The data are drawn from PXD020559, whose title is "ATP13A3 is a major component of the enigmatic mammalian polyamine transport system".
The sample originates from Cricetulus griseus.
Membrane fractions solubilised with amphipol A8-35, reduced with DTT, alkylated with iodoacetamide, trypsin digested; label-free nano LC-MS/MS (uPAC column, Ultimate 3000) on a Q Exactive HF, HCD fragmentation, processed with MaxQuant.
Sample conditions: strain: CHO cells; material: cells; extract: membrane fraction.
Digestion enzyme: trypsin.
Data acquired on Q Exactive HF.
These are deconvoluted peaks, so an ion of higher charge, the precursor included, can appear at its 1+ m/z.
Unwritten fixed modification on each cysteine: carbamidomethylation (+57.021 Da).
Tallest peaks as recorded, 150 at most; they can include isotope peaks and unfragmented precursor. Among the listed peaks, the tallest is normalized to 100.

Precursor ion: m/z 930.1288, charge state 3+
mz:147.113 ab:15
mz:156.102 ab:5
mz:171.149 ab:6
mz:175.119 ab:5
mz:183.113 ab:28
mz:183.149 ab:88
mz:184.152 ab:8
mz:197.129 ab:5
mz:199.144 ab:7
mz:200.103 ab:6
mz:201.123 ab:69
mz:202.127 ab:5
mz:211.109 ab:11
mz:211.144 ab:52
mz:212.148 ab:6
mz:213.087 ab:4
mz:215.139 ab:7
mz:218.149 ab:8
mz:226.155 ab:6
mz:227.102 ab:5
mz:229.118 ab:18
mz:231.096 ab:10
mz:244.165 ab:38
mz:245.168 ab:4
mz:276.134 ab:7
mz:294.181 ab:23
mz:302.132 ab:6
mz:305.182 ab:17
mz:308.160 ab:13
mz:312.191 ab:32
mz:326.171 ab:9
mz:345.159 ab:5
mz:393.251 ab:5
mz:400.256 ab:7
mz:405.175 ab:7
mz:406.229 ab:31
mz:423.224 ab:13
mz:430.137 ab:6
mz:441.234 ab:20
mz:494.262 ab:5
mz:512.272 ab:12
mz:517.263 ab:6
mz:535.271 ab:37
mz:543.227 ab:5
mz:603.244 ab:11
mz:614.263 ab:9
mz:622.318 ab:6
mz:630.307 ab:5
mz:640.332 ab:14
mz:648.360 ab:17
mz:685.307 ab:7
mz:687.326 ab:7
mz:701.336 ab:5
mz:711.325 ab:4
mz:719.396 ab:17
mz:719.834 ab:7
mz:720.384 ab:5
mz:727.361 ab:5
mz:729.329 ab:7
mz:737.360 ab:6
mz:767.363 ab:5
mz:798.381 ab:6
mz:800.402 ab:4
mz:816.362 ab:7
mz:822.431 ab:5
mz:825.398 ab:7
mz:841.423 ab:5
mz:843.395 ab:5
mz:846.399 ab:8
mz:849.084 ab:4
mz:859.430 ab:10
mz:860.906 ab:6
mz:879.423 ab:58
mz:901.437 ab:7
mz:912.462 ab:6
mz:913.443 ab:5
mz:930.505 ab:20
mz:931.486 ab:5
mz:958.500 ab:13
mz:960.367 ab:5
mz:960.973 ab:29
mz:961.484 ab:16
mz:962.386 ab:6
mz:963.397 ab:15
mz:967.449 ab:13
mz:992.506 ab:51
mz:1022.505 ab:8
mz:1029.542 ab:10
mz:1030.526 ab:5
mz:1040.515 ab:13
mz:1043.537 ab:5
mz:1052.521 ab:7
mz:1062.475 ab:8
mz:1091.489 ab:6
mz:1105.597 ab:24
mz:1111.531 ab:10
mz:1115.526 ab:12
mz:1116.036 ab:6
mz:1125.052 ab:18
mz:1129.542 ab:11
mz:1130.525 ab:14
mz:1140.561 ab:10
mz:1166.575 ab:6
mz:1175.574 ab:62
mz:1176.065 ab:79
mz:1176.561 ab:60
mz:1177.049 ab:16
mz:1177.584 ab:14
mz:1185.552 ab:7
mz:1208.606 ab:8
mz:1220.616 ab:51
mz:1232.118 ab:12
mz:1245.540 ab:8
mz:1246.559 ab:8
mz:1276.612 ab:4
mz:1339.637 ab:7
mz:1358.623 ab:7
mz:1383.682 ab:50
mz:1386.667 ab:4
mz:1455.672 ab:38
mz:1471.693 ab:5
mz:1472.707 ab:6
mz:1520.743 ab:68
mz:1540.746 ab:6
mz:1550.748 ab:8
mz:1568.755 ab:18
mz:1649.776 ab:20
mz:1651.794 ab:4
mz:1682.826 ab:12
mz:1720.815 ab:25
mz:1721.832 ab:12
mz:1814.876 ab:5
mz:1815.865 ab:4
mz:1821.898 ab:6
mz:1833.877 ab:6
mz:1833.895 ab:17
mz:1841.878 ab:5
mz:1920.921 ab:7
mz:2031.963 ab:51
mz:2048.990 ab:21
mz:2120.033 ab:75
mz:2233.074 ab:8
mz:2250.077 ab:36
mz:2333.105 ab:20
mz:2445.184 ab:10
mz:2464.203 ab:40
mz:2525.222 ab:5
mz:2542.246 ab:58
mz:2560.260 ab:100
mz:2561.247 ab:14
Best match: EVPLTEAQSLAEHYDILCAIETSAK
Certainty: very strong, 99%
Molecular formula: C121H194N30O43S | Calculated monoisotopic mass: 2787.3637 Da | Error: +0.3 ppm | Bonds covered: 23 of 24 | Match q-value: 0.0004 | Residues the ladder does not order: E1-V2
Ions assigned:
* 147.11 = y1
* 218.15 = y2
* 305.18 = y3
* 406.23 = y4
* 535.27 = y5
* 648.36 = y6
* 719.40 = y7
* 879.42 = y8
* 992.51 = y9
* 1105.60 = y10
* 1220.62 = y11
* 1383.68 = y12
* 1520.74 = y13
* 1649.78 = y14
* 825.40 = y14^2
* 1720.82 = y15
* 860.91 = y15^2
* 1833.90 = y16
* 1920.92 = y17
* 960.97 = y17^2
* 2048.99 = y18
* 2120.03 = y19
* 1125.05 = y20^2
* 1175.57 = y21^2
* 1232.12 = y22^2
* 2560.26 = y23
* 229.12 = b2
* 326.17 = b3
* 1568.76 = b14
* 517.26 = y5-18
* 2031.96 = y18-17
* 2333.11 = y21-17
* 2445.18 = y22-18
* 2542.25 = y23-18
* 211.11 = b2-18
* 308.16 = b3-18
* 1550.75 = b14-18
* 201.12 = a2
* 183.15 = internal-PL-28
* 197.13 = internal-VP
* 200.10 = internal-AQ
* 211.14 = internal-PL
* 213.09 = internal-TE-18
* 215.14 = internal-LT
* 231.10 = internal-TE
* 294.18 = internal-PLT-18
* 302.13 = internal-TEA
* 312.19 = internal-PLT
* 345.16 = internal-LCA
* 441.23 = internal-PLTE
* 512.27 = internal-PLTEA
* 640.33 = internal-PLTEAQ
* 184.15 = internal-PL-28 13C
* 202.13 = a2 13C
* 212.15 = internal-PL 13C
* 1176.07 = y21^2 13C
* 1176.56 = y21^2 13C2
* 1721.83 = y15 13C
* 2561.25 = y23 13C